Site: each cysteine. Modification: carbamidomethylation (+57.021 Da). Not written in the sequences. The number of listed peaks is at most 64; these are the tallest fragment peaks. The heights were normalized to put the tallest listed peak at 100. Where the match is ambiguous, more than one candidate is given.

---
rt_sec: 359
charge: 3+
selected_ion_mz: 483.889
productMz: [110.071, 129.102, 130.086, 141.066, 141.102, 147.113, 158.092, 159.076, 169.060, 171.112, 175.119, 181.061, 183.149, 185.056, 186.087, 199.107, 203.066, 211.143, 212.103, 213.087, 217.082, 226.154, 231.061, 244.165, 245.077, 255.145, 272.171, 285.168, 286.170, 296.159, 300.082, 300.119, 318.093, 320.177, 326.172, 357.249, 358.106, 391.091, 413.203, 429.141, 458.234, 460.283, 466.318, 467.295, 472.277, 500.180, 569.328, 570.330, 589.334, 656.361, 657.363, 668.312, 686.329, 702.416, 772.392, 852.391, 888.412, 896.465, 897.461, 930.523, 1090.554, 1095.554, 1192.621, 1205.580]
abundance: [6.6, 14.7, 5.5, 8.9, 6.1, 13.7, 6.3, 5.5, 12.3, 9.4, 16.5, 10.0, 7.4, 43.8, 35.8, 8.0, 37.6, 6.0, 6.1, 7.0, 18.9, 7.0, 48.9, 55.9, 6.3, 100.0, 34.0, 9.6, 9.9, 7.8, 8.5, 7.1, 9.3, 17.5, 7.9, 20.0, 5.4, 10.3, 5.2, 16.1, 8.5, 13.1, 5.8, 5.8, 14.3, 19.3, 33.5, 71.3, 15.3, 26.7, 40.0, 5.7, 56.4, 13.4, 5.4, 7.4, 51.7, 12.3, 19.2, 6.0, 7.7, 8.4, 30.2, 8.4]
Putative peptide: DEDCDLLEGQKK
Posterior probability: 0.90
Other possibilities: -
Theoretical neutral mass: 1448.6453 Da | Share of listed intensity explained: 11% | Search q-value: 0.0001
Fragment matches:
147.113	y1
460.283	y4
589.334	y5
702.416	y6
930.523	y8
1090.554	y9
1205.580	y10
245.077	b2
129.102	y1-18
130.086	y1-17
217.082	a2

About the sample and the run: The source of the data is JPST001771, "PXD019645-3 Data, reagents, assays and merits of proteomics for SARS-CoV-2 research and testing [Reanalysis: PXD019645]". The sample: material: cells. Proteolysis was carried out with trypsin. The mass spectrometer was Orbitrap Fusion Lumos.